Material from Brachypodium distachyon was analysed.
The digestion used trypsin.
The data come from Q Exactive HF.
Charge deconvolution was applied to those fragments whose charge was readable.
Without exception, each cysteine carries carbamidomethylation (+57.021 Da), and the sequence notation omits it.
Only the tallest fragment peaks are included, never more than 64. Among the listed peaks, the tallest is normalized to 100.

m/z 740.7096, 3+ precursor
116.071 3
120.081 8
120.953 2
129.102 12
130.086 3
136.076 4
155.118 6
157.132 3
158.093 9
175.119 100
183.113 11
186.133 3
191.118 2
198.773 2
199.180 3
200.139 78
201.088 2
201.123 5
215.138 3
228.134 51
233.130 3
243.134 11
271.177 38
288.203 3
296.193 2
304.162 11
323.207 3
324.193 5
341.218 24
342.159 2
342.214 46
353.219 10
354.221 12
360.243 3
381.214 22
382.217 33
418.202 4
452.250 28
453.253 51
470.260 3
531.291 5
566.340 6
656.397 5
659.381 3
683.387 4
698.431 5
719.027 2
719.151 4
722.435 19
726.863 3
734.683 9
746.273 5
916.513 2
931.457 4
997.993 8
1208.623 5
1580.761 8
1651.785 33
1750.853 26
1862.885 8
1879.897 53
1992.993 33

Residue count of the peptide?
It contains 18 residues.

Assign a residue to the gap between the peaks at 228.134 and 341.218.
For a gap of 113.084, the match is leucine or isoleucine (L/I), with residue mass 113.084.

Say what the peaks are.
175.119: y1
304.162: y2
418.202: y3
531.291: y4
659.381: y5
916.513: y7
1208.623: y9
1580.761: y12
1651.785: y13
1750.853: y14
1879.897: y15
1992.993: y16
228.134: b2
341.218: b3
470.260: b4
158.093: y1-NH3
1862.885: y15-NH3
931.457: y15-H2O^2
323.207: b3-H2O
324.193: b3-NH3
452.250: b4-H2O
200.139: a2
201.088: internal-AE
215.138: internal-IE-CO
243.134: internal-IE
136.076: immonium Y

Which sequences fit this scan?
NLIEVAEQDYEKEKLNER
Estimated probability: 0.99